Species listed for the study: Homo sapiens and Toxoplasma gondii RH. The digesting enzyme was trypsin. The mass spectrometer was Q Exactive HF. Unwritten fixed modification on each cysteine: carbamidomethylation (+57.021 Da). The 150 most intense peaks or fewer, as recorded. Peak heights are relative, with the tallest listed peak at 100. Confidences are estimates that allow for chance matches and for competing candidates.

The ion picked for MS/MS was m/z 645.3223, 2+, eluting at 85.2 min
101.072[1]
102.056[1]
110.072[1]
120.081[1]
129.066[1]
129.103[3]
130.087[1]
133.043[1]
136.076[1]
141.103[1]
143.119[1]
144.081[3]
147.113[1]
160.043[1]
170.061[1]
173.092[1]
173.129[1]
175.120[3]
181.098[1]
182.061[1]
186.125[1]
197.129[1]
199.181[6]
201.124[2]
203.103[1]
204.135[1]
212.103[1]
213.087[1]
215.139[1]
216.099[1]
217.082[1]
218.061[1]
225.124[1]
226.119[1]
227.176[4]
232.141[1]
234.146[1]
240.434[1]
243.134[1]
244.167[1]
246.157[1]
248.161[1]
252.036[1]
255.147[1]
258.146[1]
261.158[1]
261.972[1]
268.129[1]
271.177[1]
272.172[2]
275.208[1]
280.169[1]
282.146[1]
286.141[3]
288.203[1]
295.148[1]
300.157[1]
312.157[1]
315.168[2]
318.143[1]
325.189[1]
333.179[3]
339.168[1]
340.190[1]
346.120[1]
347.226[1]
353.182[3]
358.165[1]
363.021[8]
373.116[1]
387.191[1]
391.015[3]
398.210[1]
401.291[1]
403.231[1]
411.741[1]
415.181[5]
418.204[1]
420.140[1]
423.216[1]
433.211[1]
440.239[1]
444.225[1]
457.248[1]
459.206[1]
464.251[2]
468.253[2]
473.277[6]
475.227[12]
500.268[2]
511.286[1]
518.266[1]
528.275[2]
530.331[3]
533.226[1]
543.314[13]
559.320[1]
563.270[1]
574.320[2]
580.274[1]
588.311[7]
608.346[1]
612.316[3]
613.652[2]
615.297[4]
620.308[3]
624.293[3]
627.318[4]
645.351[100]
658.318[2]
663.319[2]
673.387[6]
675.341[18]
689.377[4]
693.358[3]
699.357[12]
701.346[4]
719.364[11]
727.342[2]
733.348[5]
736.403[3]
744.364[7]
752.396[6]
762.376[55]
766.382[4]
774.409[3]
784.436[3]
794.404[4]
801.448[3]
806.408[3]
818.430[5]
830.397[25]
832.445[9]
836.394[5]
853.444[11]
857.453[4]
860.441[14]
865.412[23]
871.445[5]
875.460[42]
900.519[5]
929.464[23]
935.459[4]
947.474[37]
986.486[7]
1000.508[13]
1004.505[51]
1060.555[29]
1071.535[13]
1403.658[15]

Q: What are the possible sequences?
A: {"DGIELSSLGGEGR": 0.99}

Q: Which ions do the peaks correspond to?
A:
ion	m/z
immonium E	102.056
y(1)+	175.120
y(2)+	232.141
a(3)+	258.146
b(3)-H2O+	268.129
GIE-H2O internal	282.146
b(3)+	286.141
GIE internal	300.157
SLGG internal	315.168
a(4)+	387.191
b(4)+	415.181
y(4)+	418.204
y(5)+	475.227
b(5)+	528.275
y(6)+	588.311
b(6)+	615.297
y(7)-NH3+	658.318
y(7)+	675.341
y(8)-H2O+	744.364
y(8)+	762.376
y(9)-H2O+	857.453
y(9)+	875.460
b(10)+	929.464
y(10)-H2O+	986.486
y(10)+	1004.505
Likely also present: LLLSSETPIEGK [z=2] - y(1)+ 147.113, y(2)+ 204.135, b(2)+ 227.176, y(3)+ 333.179, y(5)+ 543.314, y(8)+ 860.441, y(9)+ 947.474, y(10)+ 1060.555